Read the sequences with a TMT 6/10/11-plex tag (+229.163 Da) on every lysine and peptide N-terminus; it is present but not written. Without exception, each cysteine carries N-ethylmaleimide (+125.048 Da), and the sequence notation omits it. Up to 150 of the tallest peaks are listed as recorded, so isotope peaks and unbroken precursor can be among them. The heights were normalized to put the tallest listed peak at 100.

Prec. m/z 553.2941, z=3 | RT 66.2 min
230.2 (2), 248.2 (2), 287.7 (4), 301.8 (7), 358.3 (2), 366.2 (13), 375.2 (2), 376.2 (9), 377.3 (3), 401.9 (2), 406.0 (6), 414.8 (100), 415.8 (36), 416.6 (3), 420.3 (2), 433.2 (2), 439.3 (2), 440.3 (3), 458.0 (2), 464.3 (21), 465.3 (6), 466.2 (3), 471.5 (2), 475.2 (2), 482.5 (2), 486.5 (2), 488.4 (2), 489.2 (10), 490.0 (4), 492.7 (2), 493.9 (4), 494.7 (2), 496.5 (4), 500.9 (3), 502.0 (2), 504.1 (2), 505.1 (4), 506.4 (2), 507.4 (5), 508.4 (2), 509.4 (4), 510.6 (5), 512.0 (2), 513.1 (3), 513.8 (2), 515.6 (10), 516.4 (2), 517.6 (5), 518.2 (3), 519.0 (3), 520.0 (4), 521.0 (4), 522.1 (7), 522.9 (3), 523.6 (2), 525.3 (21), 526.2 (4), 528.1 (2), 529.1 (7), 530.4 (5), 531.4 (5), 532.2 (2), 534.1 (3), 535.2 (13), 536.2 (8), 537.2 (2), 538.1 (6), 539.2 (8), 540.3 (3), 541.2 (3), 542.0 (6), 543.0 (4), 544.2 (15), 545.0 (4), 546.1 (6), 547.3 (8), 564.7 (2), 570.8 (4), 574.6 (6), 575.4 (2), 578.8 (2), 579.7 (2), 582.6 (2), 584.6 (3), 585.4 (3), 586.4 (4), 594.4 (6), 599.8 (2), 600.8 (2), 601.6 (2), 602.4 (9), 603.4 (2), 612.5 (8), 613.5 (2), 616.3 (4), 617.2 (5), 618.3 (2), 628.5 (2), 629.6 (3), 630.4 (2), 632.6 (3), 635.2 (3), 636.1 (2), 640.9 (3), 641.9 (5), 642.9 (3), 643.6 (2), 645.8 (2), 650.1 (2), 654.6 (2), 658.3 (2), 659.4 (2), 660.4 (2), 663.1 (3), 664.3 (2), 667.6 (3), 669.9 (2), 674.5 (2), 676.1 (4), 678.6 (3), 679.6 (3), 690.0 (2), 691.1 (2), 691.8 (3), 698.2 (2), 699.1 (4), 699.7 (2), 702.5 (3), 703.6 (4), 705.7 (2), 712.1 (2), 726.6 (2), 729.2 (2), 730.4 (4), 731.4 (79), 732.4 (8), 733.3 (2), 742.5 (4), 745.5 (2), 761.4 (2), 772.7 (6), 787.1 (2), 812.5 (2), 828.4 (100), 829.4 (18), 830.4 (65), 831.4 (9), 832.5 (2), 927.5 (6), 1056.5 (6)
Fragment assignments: y5++ = 366.2; y6++ = 414.8; y7++ or b6++ = 464.3; b2 = 489.2; b2 isotope = 490.0; b3 = 602.4; b3 isotope = 603.4; b4 or y5 = 731.4; y6 = 828.4; y6 isotope = 829.4; b5 = 830.4; b5 isotope = 831.4; y8 = 1056.5
Likeliest peptide: QMIEVPNCITR
Confidence: 0.99
Not ruled out: none
Modified residues: only the fixed ones
Chemical formula: C68[13C]4H121N18[15N]O21S2
Monoisotopic mass: 1656.8530 Da
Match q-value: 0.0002
Observed mass: 1656.860 Da

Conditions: Taxonomy: Mus musculus. Enzymatic digestion was performed using trypsin. Which instrument and fragmentation? LTQ Orbitrap Velos and CID. Expect fragment mass errors of up to 0.5 m/z.